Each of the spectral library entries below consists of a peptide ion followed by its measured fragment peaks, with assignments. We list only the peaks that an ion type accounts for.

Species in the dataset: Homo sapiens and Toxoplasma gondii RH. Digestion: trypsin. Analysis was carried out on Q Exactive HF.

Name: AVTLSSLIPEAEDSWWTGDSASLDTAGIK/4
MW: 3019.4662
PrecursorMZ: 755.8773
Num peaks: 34
129.103 2 y1-H2O
130.087 1 y1-NH3
143.118 3 a2
147.113 3 y1
159.092 10 immonium W
171.113 3 b2
173.129 1 VT-CO internal
197.129 2 TL-H2O internal
201.125 3 VT internal
215.140 2 TL internal
229.119 3 LD internal
242.151 3 AGI internal
254.151 4 b3-H2O
260.198 1 y2
272.163 3 b3
298.140 4 PEA internal
317.219 5 y3
367.236 4 b4-H2O
385.246 3 b4
388.260 3 y4
427.183 6 PEAE internal
454.268 4 b5-H2O
489.304 9 y5
542.210 30 PEAED internal
604.329 15 y6
629.240 10 PEAEDS internal
654.383 15 b7-H2O
717.414 26 y7
804.449 70 y8
875.482 40 y9
962.515 31 y10
1077.551 56 y11
1134.568 100 y12
1235.623 62 y13
Estimated confidence: high

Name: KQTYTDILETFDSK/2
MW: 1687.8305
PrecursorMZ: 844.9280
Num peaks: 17
101.072 3 immonium Q
120.081 12 immonium F
129.103 18 y1-H2O
130.087 5 y1-NH3
136.076 12 immonium Y
147.113 11 y1
234.146 12 y2
240.134 15 b2-NH3
257.162 8 b2
349.173 10 y3
496.243 21 y4
597.291 46 y5
708.331 18 y6-H2O
737.353 22 b6
850.428 34 b7
1067.521 38 y9
1432.676 100 y12
Estimated confidence: high

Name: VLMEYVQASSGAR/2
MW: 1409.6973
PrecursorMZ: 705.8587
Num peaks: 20
136.076 2 immonium Y
175.119 3 y1
185.165 4 a2
213.160 5 b2
374.173 2 LME internal
390.211 2 y4
424.154 4 MEY internal
473.242 2 b4
477.243 5 y5
523.223 1 MEYV internal
548.281 11 y6
636.309 1 b5
659.315 6 y7-NH3
676.340 31 y7
775.406 37 y8
938.470 58 y9
1049.495 6 y10-H2O
1067.513 51 y10
1180.542 5 y11-H2O
1198.564 100 y11
Estimated confidence: high

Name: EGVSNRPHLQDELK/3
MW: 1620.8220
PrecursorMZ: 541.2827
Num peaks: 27
110.072 13 immonium H
129.103 27 y1-H2O
130.087 10 y1-NH3
147.113 15 y1
187.072 9 b2
260.198 13 y2
357.176 5 LQD internal
371.232 6 y3-H2O
389.238 6 y3
430.213 28 b8-H2O++
486.754 15 b9-H2O++
490.273 10 y8++
495.764 6 b9++
535.271 11 precursor-H2O+++
550.784 23 b10-H2O++
608.302 100 b11-H2O++
616.336 40 y10-H2O++
625.326 58 y10++
632.313 14 y5
660.341 32 y11-NH3++
668.851 90 y11++
672.821 46 b12-H2O++
729.367 19 b13-H2O++
738.372 57 b13++
745.398 22 y6
746.894 26 y13++
859.417 80 b8-H2O
Estimated confidence: high